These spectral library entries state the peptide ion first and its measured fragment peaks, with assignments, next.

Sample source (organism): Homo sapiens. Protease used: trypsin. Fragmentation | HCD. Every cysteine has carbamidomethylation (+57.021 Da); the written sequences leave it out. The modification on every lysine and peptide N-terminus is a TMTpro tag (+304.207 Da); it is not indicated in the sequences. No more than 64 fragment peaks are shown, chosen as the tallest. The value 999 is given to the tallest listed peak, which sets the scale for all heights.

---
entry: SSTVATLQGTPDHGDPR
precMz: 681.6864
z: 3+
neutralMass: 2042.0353
productMz: [110.071, 115.087, 116.071, 158.092, 175.119, 187.144, 199.108, 227.103, 230.172, 242.150, 254.163, 255.145, 272.171, 298.139, 305.215, 310.115, 331.196, 340.201, 375.721, 376.254, 388.289, 392.250, 417.239, 423.713, 451.321, 479.278, 488.233, 499.338, 504.182, 505.296, 522.193, 535.306, 562.317, 580.327, 581.277, 611.393, 611.893, 618.343, 623.241, 634.337, 651.402, 661.388, 679.396, 704.928, 731.356, 748.362, 748.443, 749.364, 750.435, 791.296, 793.359, 807.461, 833.470, 851.479, 886.942, 946.552, 951.428, 952.429, 964.558, 975.458, 1062.641, 1065.653, 1067.654, 1080.487]
ab: [55, 26, 16, 16, 157, 20, 26, 82, 16, 15, 22, 50, 999, 22, 28, 55, 30, 28, 15, 16, 17, 19, 32, 21, 41, 22, 17, 25, 16, 33, 98, 20, 53, 147, 54, 26, 132, 16, 15, 38, 22, 16, 137, 20, 37, 37, 17, 309, 144, 28, 45, 16, 79, 102, 47, 27, 31, 33, 24, 34, 16, 22, 21, 16]
assignment: ["imm(H)", null, null, "y(1)-NH3", "y(1)", null, "internal TP", null, null, "internal LQ", "y(2)-H2O", "y(2)-NH3", "y(2)", null, "intact tag", "internal DHG", null, null, null, null, null, "b(1)", null, null, null, "b(2)", null, null, null, null, "internal PDHGD", null, "b(3)-H2O", "b(3)", "y(5)", null, null, null, null, null, "a(4)", "b(4)-H2O", "b(4)", null, null, null, null, null, "b(5)", null, "y(7)", null, "b(6)-H2O", "b(6)", null, "b(7)-H2O", "y(9)", "y(9) M+1", "b(7)", null, null, null, null, null]
Probability: 99%